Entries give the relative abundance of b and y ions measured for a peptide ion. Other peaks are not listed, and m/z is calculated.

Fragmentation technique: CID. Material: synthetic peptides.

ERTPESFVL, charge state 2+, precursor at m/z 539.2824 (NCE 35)
231.170 4.0 <y2>
387.199 1.0 <b3>
424.201 8.0 <b7²⁺>
465.271 26.0 <y4>
473.735 100.0 <b8²⁺>
613.294 2.0 <b5>
700.326 2.0 <b6>
792.414 1.0 <y7>
847.394 13.0 <b7>
946.463 8.0 <b8>

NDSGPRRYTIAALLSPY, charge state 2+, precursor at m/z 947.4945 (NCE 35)
634.356 1.0 <y11²⁺>
651.831 3.0 <b12²⁺>
708.373 2.0 <b13²⁺>
764.915 3.0 <b14²⁺>
783.386 1.0 <b7>
789.444 2.0 <y14²⁺>
808.431 4.0 <b15²⁺>
832.960 100.0 <y15²⁺>
847.492 1.0 <y8>
856.958 3.0 <b16²⁺>
890.473 2.0 <y16²⁺>
1267.704 1.0 <y11>

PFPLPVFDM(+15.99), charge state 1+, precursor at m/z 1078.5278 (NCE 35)
342.181 2.0 <b3>
428.149 9.0 <y3>
455.265 8.0 <b4>
552.318 1.0 <b5>
624.270 100.0 <y5>
651.386 14.0 <b6>
737.354 2.0 <y6>
798.455 18.0 <b7>
834.407 73.0 <y7>
913.482 37.0 <b8>
981.475 7.0 <y8>

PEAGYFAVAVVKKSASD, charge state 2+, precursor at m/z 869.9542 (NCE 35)
298.140 7.2 <b3>
355.161 2.1 <b4>
379.146 1.0 <y4>
417.240 2.1 <y8²⁺>
452.759 2.1 <y9²⁺>
502.293 6.2 <y10²⁺>
507.241 22.7 <y5>
518.225 8.2 <b5>
537.811 6.2 <y11²⁺>
611.346 7.2 <y12²⁺>
616.837 4.1 <b12²⁺>
635.336 27.8 <y6>
665.293 15.5 <b6>
680.885 8.2 <b13²⁺>
692.877 7.2 <y13²⁺>
721.388 13.4 <y14²⁺>
724.401 20.6 <b14²⁺>
734.404 39.2 <y7>
736.330 21.7 <b7>
756.906 41.2 <y15²⁺>
759.919 49.5 <b15²⁺>
803.435 100.0 <b16²⁺>
821.428 17.5 <y16²⁺>
833.473 41.2 <y8>
835.398 38.1 <b8>
904.510 46.4 <y9>
906.436 28.9 <b9>
1003.578 23.7 <y10>
1005.504 23.7 <b10>
1074.615 25.8 <y11>
1104.572 18.6 <b11>
1221.684 23.7 <y12>
1232.667 7.2 <b12>
1360.762 7.2 <b13>
1384.747 3.1 <y13>
1441.769 4.1 <y14>
1512.806 6.2 <y15>

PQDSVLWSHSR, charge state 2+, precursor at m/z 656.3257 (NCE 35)
226.119 21.3 <b2>
262.151 11.5 <y2>
341.146 63.9 <b3>
393.206 4.9 <y6²⁺>
399.210 19.7 <y3>
428.178 13.1 <b4>
442.741 3.3 <y7²⁺>
486.242 82.0 <y4>
525.754 8.2 <b9²⁺>
527.246 19.7 <b5>
543.770 9.8 <y9²⁺>
569.270 6.6 <b10²⁺>
607.799 19.7 <y10²⁺>
640.330 32.8 <b6>
672.321 82.0 <y5>
785.405 100.0 <y6>
826.409 18.0 <b7>
884.474 34.4 <y7>
913.441 4.9 <b8>
971.506 57.4 <y8>
1050.500 13.1 <b9>
1086.533 73.8 <y9>
1137.532 11.5 <b10>
1214.591 3.3 <y10>

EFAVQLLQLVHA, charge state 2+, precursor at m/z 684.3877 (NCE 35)
227.114 45.0 <y2>
277.118 6.0 <b2>
326.182 18.0 <y3>
340.708 4.0 <y6²⁺>
348.155 14.0 <b3>
439.266 64.0 <y4>
447.224 16.0 <b4>
461.279 6.0 <y8²⁺>
510.814 7.0 <y9²⁺>
546.332 4.0 <y10²⁺>
567.325 78.0 <y5>
575.282 16.0 <b5>
619.866 3.0 <y11²⁺>
639.864 15.0 <b11²⁺>
688.366 2.0 <b6>
793.493 64.0 <y7>
801.451 42.0 <b7>
921.552 100.0 <y8>
929.509 32.0 <b8>
1020.620 25.0 <y9>
1042.593 19.0 <b9>
1091.657 18.0 <y10>
1141.662 62.0 <b10>

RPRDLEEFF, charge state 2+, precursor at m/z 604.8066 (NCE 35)
254.161 32.1 <b2>
263.148 32.1 <b4²⁺>
313.155 14.8 <y2>
319.690 4.9 <b5²⁺>
384.212 39.5 <b6²⁺>
410.262 8.6 <b3>
442.197 6.2 <y3>
448.733 100.0 <b7²⁺>
522.267 51.9 <b8²⁺>
525.289 67.9 <b4>
526.756 3.7 <y8²⁺>
571.240 4.9 <y4>
638.373 3.7 <b5>
684.324 27.1 <y5>
767.416 3.7 <b6>
799.351 6.2 <y6>
896.458 2.5 <b7>
955.452 30.9 <y7>
1043.527 2.5 <b8>
1052.505 14.8 <y8>

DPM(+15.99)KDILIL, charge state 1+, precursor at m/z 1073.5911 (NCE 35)
488.217 3.0 <b4>
603.244 3.0 <b5>
714.476 9.0 <y6>
716.328 14.0 <b6>
829.412 30.0 <b7>
861.511 3.0 <y7>
942.496 100.0 <b8>
958.564 55.0 <y8>

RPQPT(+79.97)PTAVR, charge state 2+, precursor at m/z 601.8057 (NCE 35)
175.119 3.0 <y1>
254.161 10.0 <b2>
274.187 3.0 <y2>
345.224 3.0 <y3>
382.220 9.0 <b3>
465.216 2.0 <b8²⁺>
479.272 1.0 <b4>
523.755 5.0 <y9²⁺>
543.325 100.0 <y5>
660.286 5.0 <b5>
724.339 4.0 <y6>
821.392 10.0 <y7>
929.424 2.0 <b8>
949.450 3.0 <y8>
1028.492 3.0 <b9>

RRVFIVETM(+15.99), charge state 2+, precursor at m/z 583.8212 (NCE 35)
166.053 2.0 <y1>
267.101 6.0 <y2>
280.177 2.0 <b4²⁺>
313.210 3.0 <b2>
336.719 4.0 <b5²⁺>
386.253 11.0 <b6²⁺>
396.144 2.0 <y3>
412.278 2.0 <b3>
450.774 100.0 <b7²⁺>
495.212 5.0 <y4>
501.298 22.0 <b8²⁺>
559.346 5.0 <b4>
672.430 3.0 <b5>
755.364 5.0 <y6>
771.499 4.0 <b6>
854.433 2.0 <y7>
900.541 3.0 <b7>
1001.589 3.0 <b8>

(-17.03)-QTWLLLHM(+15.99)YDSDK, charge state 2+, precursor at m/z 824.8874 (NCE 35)
262.140 2.0 <y2>
349.172 28.0 <y3>
399.166 39.0 <b3>
456.182 5.0 <y7²⁺>
464.199 7.0 <y4>
511.760 1.0 <b8²⁺>
512.250 90.0 <b4>
569.266 8.0 <y9²⁺>
625.334 62.0 <b5>
627.262 19.0 <y5>
718.848 12.0 <y11²⁺>
738.419 10.0 <b6>
774.297 33.0 <y6>
875.477 23.0 <b7>
911.356 100.0 <y7>
1022.513 10.0 <b8>
1024.440 73.0 <y8>
1137.525 36.0 <y9>
1185.576 8.0 <b9>
1250.609 3.0 <y10>
1300.603 33.0 <b10>
1387.635 2.0 <b11>
1502.662 15.0 <b12>

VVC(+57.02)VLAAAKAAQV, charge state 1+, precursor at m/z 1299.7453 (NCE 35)
516.314 10.0 <y5>
571.327 2.0 <b5>
587.351 11.0 <y6>
642.364 16.0 <b6>
658.388 8.0 <y7>
713.401 37.0 <b7>
729.425 5.0 <y8>
784.439 59.0 <b8>
842.509 6.0 <y9>
912.534 11.0 <b9>
941.578 1.0 <y10>
983.571 92.0 <b10>
1054.608 100.0 <b11>
1101.609 10.0 <y11>
1182.666 84.0 <b12>
1200.677 6.0 <y12>